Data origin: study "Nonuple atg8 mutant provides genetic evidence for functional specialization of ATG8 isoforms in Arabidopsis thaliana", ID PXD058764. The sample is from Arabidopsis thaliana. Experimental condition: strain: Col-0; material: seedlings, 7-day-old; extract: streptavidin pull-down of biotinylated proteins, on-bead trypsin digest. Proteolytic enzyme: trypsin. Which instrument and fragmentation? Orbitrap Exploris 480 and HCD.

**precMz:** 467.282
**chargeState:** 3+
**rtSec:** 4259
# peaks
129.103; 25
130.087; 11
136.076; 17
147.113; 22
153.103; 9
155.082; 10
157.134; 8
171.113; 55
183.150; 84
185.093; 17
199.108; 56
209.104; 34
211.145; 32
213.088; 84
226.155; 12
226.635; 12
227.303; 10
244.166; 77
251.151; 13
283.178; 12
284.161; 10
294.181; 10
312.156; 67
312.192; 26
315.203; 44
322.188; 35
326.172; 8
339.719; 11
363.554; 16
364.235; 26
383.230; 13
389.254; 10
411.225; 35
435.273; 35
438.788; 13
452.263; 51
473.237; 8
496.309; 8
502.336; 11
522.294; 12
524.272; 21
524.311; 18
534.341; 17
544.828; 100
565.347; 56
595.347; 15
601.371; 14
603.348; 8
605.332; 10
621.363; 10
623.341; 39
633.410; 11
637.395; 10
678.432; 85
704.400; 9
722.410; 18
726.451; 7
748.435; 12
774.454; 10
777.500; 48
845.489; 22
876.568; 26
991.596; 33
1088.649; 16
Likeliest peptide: TPLPDVVIIHAPK
P(correct): 99%
Modified residues: none
Molecular formula: C66H110N16O17
Theoretical neutral mass: 1398.8235 Da
Matched intensity: 88%
Source protein: Small ribosomal subunit protein uS3z (RPS3A, Q9SIP7)
Observed mass: 1398.824 Da
Order taken from the database: T1-P2
Fragment annotation: 544.828 -> y10^2 | 678.432 -> y6 | 183.150 -> PL-28 internal | 213.088 -> PD internal | 244.166 -> y2 | 312.156 -> PDV internal | 199.108 -> b2 | 565.347 -> y5 | 171.113 -> a2 | 452.263 -> y4 | 777.500 -> y7 | 315.203 -> y3 | 623.341 -> b6 | 411.225 -> PDVV internal | 435.273 -> IIHA internal | 322.188 -> IHA internal | 209.104 -> HA internal | 991.596 -> y9 | 211.145 -> PL internal | 876.568 -> y8 | 364.235 -> IIH internal | 312.192 -> b3 | 129.103 -> y1-18 | 147.113 -> y1 | 524.272 -> b5 | 722.410 -> b7 | 524.311 -> PDVVI internal | 185.093 -> PD-28 internal | 1088.649 -> y10 | 363.554 -> y10^3 | 595.347 -> a6 | 601.371 -> y11^2 | 251.151 -> IH internal | 438.788 -> y8^2 | 226.155 -> y2-18 | 522.294 -> PLPDV internal | 283.178 -> y5^2 | 226.635 -> y4^2 | 130.087 -> y1-17 | 339.719 -> y6^2 | 294.181 -> b3-18 | 621.363 -> PLPDVV internal | 389.254 -> y7^2 | 637.395 -> PDVVII internal | 605.332 -> b6-18 | 704.400 -> b7-18 | 326.172 -> LPD internal